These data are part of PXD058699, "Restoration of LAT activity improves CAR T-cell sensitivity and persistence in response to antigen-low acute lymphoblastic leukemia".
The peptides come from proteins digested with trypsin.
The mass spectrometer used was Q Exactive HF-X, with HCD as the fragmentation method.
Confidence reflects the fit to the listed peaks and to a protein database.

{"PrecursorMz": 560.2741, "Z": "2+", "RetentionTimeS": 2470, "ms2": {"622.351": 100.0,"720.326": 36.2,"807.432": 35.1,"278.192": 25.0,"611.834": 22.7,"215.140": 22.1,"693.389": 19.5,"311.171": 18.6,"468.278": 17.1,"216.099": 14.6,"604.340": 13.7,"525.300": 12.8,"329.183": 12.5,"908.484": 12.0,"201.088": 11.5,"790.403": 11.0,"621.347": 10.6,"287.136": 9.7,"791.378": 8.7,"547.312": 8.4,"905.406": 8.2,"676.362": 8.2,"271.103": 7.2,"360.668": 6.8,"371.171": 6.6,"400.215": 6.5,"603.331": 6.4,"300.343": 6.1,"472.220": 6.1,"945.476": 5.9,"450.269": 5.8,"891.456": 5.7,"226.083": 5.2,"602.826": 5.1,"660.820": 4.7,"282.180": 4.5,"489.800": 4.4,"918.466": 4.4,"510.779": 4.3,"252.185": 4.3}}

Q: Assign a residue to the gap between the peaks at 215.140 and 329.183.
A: Observed 114.043, residue mass 114.043, matched to asparagine (N).

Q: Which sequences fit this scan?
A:
* LTNAPGS(ph)FTK(+4): fairly high
* LTNAPGSFT(ph)K(+4): very low
Localization is not certain.

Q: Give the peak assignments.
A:
- 215.14: b2
- 216.10: internal-TN
- 252.19: y2
- 287.14: internal-TNA
- 311.17: b3-H2O
- 329.18: b3
- 360.67: y6^2+
- 400.22: b4
- 468.28: y4-H3PO4
- 525.30: y5-H3PO4
- 622.35: y6-H3PO4
- 693.39: y7-H3PO4
- 720.33: y6
- 807.43: y8-H3PO4
- 905.41: y8
- 908.48: y9-H3PO4